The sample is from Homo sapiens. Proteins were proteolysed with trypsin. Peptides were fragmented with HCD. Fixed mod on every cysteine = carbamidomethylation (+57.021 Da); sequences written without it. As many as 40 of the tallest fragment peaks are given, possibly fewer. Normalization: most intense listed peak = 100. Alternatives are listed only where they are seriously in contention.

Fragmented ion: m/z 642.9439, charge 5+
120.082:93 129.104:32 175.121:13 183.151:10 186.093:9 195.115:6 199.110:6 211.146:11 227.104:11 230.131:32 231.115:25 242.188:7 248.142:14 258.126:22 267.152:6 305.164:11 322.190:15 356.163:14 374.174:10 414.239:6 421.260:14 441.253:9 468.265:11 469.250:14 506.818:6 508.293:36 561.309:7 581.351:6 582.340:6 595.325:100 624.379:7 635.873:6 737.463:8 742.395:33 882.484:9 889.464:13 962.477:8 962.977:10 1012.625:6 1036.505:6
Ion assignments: 175.121 (y(1)), 322.190 (y(2)), 421.260 (y(3)), 508.293 (y(4)), 595.325 (y(5)), 742.395 (y(6)), 889.464 (y(7)), 962.477 (y(15)(2+)), 305.164 (y(2)-17), 258.126 (b(2)-18), 356.163 (b(3)-17), 468.265 (b(4)-18), 469.250 (b(4)-17), 581.351 (b(5)-18), 882.484 (b(8)-17), 441.253 (b(8)-18(2+)), 635.873 (b(11)-17(2+)), 248.142 (a(2)), 183.151 (int PL-28), 199.110 (int PE-28), 211.146 (int PL), 227.104 (int PE), 242.188 (int LK), 374.174 (int FPE), 414.239 (int LKGD), 624.379 (int PLLKGD), 120.082 (imm F), 962.977 (y(15)(2+)+i)
Best candidate: QFPLLKGDIKFPEFFKEEQFFSSVFR (very likely)
PTMs: none; Elemental formula: C157H224N34O39; Source protein: tRNA wybutosine-synthesizing protein 5 (TYW5, A2RUC4); Protein's organism: Homo sapiens; Precursor neutral mass: 3209.683 Da; Stretches of unproven order: Q1-F11, P12-Q19